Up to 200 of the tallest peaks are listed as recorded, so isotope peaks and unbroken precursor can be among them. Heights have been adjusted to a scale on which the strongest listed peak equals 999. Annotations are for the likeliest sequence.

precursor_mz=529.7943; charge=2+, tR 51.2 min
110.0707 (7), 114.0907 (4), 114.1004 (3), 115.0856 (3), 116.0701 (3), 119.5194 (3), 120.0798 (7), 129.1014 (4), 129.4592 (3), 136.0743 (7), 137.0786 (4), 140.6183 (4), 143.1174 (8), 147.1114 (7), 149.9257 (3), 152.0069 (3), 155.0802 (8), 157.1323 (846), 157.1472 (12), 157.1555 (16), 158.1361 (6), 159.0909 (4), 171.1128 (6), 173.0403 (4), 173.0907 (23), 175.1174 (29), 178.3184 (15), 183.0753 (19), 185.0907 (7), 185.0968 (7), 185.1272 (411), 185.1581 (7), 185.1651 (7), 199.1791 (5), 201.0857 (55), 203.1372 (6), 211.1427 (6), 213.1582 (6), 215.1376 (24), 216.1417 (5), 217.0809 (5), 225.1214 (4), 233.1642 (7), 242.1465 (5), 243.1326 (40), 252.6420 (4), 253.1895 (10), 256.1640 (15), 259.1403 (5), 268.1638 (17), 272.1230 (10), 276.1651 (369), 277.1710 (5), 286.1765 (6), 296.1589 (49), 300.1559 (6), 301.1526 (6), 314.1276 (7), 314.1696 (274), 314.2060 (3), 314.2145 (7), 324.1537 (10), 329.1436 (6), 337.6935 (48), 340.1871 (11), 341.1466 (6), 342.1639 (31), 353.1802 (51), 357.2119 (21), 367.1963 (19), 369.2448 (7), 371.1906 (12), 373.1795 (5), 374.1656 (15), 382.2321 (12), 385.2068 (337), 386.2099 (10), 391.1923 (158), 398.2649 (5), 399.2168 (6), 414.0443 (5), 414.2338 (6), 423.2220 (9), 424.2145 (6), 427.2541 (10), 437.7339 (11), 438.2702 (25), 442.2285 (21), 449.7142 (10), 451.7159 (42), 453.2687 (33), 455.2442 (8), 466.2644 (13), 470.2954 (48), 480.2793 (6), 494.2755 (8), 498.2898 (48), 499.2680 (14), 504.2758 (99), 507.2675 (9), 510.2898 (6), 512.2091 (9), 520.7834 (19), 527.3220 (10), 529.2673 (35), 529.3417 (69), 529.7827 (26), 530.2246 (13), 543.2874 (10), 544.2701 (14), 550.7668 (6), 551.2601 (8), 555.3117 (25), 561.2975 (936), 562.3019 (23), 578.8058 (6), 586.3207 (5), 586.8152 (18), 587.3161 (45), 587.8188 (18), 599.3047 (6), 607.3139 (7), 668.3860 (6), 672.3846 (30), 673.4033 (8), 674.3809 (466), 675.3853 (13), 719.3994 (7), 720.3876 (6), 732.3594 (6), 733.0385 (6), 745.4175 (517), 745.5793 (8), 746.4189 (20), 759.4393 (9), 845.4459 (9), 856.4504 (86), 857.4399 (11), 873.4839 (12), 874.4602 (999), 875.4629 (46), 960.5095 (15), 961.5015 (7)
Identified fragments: y1 175.1174 | y2 276.1651 | y3 391.1923 | y4 504.2758 | y5 561.2975 | y6 674.3809 | y6++ 337.6935 | y7 745.4175 | y8 874.4602 | y8++ 437.7339 | y9++ 494.2755 | b2 185.1272 | b3 314.1696 | b4 385.2068 | b5 498.2898 | b6 555.3117 | y2-NH3 259.1403 | y3-H2O 373.1795 | y3-NH3 374.1656 | y5-H2O 543.2874 | y5-NH3 544.2701 | y8-H2O 856.4504 | y8-NH3 857.4399 | b3-H2O 296.1589 | b4-H2O 367.1963 | b5-H2O 480.2793 | a2 157.1323 | a3 286.1765 | a4 357.2119 | a5 470.2954 | precursor-H2O++ 520.7834 | internal LG-CO 143.1174 | internal LG 171.1128 | internal EA-CO 173.0907 | internal EA-H2O 183.0753 | internal EA 201.0857 | internal IE-CO 215.1376 | internal DT 217.0809 | internal IE-H2O 225.1214 | internal IE 243.1326 | internal EALG 371.1906 | internal IEAL 427.2541 | a2 M+1 158.1361 | internal IE-CO M+1 216.1417 | y2 M+1 277.1710 | b4 M+1 386.2099 | y5 M+1 562.3019 | y6 M+1 675.3853 | y7 M+1 746.4189 | y8 M+1 875.4629
Proposed peptides:
  AIEALGIDTR	very high
Modified residues: none
Backbone bonds with an ion: 9 of 9
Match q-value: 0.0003
Precursor neutral mass: 1057.574 Da
Order not fixed by the main ion series: none

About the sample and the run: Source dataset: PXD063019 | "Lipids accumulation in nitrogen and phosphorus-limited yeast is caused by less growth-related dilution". The study's record names Yarrowia lipolytica and Rhodotorula toruloides. Sample conditions: strain: IFO0880; material: cells; method: label-free data-dependent acquisition, Orbitrap Fusion Lumos. Cleaved with trypsin. The technique used to fragment the peptides was HCD.